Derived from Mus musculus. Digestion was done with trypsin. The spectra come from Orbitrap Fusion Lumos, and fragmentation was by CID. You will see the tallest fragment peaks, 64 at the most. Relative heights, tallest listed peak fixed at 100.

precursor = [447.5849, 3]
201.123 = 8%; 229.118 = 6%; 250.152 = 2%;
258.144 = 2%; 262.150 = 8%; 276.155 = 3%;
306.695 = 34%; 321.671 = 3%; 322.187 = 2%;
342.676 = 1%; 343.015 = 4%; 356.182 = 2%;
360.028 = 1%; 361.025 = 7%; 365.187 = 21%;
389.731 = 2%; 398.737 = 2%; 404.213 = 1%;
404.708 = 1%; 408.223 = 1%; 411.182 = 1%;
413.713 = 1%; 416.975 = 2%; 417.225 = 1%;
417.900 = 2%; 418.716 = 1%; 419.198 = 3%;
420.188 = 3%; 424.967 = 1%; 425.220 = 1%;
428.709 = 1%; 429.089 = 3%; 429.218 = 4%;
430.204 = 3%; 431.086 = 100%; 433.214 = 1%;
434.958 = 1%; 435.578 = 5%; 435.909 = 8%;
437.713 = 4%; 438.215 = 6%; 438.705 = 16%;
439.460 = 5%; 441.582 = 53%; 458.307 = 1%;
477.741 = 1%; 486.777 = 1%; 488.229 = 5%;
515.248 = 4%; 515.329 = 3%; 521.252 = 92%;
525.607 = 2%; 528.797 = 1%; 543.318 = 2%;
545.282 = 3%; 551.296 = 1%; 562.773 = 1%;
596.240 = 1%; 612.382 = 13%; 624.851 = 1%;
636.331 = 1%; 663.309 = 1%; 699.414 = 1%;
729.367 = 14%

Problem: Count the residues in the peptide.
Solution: Its length is 12 residues.

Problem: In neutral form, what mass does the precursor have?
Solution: 1339.733 Da, found by subtracting 1.00728 from the m/z and multiplying the difference by 3.

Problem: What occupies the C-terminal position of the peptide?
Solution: The residue is arginine (R).

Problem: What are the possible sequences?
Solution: QRPYPSPGAVLR
Reliability: 0.99

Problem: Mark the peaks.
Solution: y6^2 306.695 | b5^2 321.671 | b6-H2O^2 356.182 | b6^2 365.187 | y8-H2O^2 389.731 | y8^2 398.737 | b7-H2O^2 404.708 | b7^2 413.713 | internal-RPY 417.225 | b8-H2O^2 433.214 | p-H2O^3 441.582 | y4 458.307 | b9^2 477.741 | y5 515.329 | y10^2 528.797 | b4 545.282 | y6 612.382 | y7 699.414 | b6 729.367